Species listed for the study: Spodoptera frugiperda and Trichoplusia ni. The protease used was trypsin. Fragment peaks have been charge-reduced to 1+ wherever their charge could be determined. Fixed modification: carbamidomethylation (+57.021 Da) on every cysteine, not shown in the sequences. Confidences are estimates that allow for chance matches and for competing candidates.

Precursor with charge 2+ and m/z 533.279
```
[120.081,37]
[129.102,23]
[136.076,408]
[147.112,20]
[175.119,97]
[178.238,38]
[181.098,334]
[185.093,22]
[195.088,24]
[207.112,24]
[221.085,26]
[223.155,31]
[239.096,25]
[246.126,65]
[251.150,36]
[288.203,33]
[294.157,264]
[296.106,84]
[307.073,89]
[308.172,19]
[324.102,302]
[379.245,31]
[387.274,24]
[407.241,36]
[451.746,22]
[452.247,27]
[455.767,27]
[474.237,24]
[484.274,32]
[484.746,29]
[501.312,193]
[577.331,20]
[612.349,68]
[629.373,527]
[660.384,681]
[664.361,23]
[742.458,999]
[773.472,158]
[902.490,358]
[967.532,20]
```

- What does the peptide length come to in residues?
  The peptide is 8 residues long.

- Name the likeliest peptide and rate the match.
  * YCIQNVLR (99%)

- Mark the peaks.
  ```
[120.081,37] [unassigned]
[129.102,23] [unassigned]
[136.076,408] [immonium Y]
[147.112,20] [unassigned]
[175.119,97] [y1]
[178.238,38] [unassigned]
[181.098,334] [unassigned]
[185.093,22] [unassigned]
[195.088,24] [unassigned]
[207.112,24] [unassigned]
[221.085,26] [unassigned]
[223.155,31] [unassigned]
[239.096,25] [unassigned]
[246.126,65] [unassigned]
[251.150,36] [unassigned]
[288.203,33] [y2]
[294.157,264] [unassigned]
[296.106,84] [a2]
[307.073,89] [unassigned]
[308.172,19] [unassigned]
[324.102,302] [b2]
[379.245,31] [unassigned]
[387.274,24] [y3]
[407.241,36] [unassigned]
[451.746,22] [y7^2]
[452.247,27] [unassigned]
[455.767,27] [unassigned]
[474.237,24] [unassigned]
[484.274,32] [unassigned]
[484.746,29] [unassigned]
[501.312,193] [y4]
[577.331,20] [unassigned]
[612.349,68] [y5-NH3]
[629.373,527] [y5]
[660.384,681] [unassigned]
[664.361,23] [unassigned]
[742.458,999] [y6]
[773.472,158] [unassigned]
[902.490,358] [y7]
[967.532,20] [unassigned]
```

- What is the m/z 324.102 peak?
  The peak at m/z 324.102 is b2: the first 2 residues (YC), charge 1+.

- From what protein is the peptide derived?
  tRNA-dihydrouridine(20) synthase [NAD(P)+]-like (LOC113501091, A0A7E5WCL7, Trichoplusia ni), residues 277 to 284.